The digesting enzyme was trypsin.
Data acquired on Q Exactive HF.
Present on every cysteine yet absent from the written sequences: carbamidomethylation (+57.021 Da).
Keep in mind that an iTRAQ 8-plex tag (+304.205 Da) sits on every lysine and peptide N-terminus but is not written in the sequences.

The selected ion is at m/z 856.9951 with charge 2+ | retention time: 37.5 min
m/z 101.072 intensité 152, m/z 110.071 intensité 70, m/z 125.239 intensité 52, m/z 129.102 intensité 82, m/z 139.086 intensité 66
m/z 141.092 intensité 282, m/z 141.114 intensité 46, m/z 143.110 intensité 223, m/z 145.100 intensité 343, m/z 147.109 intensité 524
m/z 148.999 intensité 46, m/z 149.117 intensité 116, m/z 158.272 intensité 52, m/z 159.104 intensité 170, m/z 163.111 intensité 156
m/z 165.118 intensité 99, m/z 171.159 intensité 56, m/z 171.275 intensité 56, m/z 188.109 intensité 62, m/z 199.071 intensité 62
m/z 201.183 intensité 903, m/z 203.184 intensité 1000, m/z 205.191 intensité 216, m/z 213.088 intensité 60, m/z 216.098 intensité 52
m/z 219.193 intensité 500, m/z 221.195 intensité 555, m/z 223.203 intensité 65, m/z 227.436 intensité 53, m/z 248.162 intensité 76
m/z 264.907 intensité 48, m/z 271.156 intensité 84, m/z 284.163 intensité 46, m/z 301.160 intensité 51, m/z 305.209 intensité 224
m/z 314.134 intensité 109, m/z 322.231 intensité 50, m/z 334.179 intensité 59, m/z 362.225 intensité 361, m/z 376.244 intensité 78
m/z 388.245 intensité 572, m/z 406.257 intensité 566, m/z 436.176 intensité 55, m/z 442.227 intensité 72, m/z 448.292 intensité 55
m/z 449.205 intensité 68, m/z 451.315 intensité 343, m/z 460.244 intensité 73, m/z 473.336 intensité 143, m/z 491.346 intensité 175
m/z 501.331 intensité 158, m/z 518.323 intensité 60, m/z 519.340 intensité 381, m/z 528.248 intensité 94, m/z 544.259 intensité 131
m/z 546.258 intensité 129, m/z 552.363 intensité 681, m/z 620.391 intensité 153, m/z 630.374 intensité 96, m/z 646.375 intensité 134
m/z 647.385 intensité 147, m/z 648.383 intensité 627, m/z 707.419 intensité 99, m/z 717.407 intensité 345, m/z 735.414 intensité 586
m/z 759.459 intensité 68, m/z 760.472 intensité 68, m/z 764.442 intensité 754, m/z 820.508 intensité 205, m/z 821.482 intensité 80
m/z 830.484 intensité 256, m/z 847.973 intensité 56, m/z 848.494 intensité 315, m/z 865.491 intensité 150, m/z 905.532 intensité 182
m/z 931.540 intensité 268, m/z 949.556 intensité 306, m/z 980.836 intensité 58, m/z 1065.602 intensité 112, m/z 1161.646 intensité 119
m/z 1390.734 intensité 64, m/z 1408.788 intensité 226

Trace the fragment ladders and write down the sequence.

The precursor m/z of 856.9951 at charge 2+ translates to a neutral mass of 1711.976 Da.

y-ion ladder, read starting at the C-terminus, from H2O plus a proton (19.018):
y1 451.315: +432.297 = K(+304.21)
y2 552.363: +101.048 = T
y4 764.442: +212.079 = tentatively D + P, order unknown
y5 865.491: +101.049 = T
y7 1065.602: +200.111 = tentatively L/I + S, or T + V, order unknown
Spacing between the final y ion and MH+: 647.38 = an unassigned stretch

We read the b series from the N-terminus, starting from a proton (1.007):
b1 406.257: +405.250 = T with the terminal +304.21
b2 519.340: +113.083 = L/I
b3 648.383: +129.043 = E
b4 735.414: +87.031 = S
b5 848.494: +113.080 = L/I
b6 949.556: +101.062 = T

From these steps alone: TLESLT(212.079 Da)TK. Mass does not tell L from I, so L stands for either.

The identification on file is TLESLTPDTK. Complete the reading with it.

- PD: calculated 212.080, observed 212.079
Its calculated mass is 1711.982 Da, and the precursor gives 1711.976.

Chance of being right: 0.99
Explained peaks:
* 305.209 = cleaved tag
* 314.134 = internal-TPD
* 406.257 = b1
* 451.315 = y1
* 491.346 = a2
* 501.331 = b2-H2O
* 519.340 = b2
* 552.363 = y2
* 620.391 = a3
* 630.374 = b3-H2O
* 648.383 = b3
* 707.419 = a4
* 717.407 = b4-H2O
* 735.414 = b4
* 764.442 = y4
* 820.508 = a5
* 830.484 = b5-H2O
* 848.494 = b5
* 865.491 = y5
* 931.540 = b6-H2O
* 949.556 = b6
* 1065.602 = y7